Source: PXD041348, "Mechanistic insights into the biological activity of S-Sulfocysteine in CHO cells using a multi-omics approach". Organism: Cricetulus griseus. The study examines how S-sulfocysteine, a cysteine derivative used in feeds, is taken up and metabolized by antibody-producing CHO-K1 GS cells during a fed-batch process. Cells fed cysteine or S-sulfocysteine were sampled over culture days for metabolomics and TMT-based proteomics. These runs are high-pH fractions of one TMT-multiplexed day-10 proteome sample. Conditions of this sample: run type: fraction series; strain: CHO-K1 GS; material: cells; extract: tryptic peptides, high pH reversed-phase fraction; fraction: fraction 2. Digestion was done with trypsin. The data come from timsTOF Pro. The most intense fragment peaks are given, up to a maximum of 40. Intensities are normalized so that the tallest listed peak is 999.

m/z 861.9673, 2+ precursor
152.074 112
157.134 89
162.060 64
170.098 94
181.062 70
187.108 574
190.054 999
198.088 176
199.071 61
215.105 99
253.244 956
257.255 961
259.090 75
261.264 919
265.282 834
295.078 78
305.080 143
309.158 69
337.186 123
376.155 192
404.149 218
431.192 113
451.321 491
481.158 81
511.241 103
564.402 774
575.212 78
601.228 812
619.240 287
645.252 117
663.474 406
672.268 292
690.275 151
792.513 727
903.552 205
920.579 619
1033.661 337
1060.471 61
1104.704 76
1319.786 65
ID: (+42.01)-M(+15.99)DVNTALQEVLK(+304.21) - 99%
Molecular formula: C68[13C]7H128N16[15N]2O25S; Precursor mass error: +0.4 ppm; Backbone bonds with an ion: 10 of 11; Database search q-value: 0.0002; Order not shown by the fragments: N4-T5
Identified fragments: a1 at 162.060 | int(DV-CO) at 187.108 | b1 at 190.054 | int(DV) at 215.105 | b2 at 305.080 | a3 at 376.155 | b3 at 404.149 | y1 at 451.321 | y2 at 564.402 | b5-H2O at 601.228 | b5 at 619.240 | y3 at 663.474 | b6-H2O at 672.268 | b6 at 690.275 | y4 at 792.513 | y5-NH3 at 903.552 | y5 at 920.579 | y6 at 1033.661 | b9 at 1060.471 | y7 at 1104.704 | y9 at 1319.786